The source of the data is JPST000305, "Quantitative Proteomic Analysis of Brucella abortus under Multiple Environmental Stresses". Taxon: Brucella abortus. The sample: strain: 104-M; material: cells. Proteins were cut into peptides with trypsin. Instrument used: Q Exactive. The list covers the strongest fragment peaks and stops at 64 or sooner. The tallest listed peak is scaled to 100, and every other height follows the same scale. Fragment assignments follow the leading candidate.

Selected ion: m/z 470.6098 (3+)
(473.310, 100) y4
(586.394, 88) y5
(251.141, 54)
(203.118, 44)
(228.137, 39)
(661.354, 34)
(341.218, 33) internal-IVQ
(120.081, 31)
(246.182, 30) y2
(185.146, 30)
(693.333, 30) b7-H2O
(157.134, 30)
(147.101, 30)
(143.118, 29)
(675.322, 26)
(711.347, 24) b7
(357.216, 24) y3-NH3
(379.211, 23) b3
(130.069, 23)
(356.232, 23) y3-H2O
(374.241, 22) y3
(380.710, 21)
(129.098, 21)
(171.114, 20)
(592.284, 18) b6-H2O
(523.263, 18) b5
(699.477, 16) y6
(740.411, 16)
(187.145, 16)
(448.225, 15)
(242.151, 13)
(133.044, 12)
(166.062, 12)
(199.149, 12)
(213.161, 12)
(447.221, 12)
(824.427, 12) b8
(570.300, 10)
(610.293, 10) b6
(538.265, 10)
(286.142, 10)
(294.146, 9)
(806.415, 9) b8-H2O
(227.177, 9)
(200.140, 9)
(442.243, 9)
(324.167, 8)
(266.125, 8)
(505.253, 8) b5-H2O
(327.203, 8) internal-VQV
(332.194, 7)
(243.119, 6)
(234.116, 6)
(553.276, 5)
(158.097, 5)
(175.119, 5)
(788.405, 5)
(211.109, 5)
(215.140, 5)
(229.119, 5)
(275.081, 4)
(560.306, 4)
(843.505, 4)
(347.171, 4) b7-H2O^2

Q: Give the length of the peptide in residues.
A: A total of 13 residues.

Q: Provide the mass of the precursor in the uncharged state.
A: From (m/z − 1.00728) × 3 we get 1408.808 Da.

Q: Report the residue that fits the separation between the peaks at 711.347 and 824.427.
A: The peaks are 113.080 apart, matching leucine or isoleucine (L/I) with residue mass 113.084.

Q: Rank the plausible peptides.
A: IHQSGSTLIVQVK (very high, 98%)

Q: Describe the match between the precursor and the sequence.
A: Referenced to the computed m/z of 470.6085, the error is +2.7 ppm.

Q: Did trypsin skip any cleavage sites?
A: None present.

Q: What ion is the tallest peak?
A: You are looking at y4 at m/z 473.310, which corresponds to the last 4 residues (VQVK), charge 1+.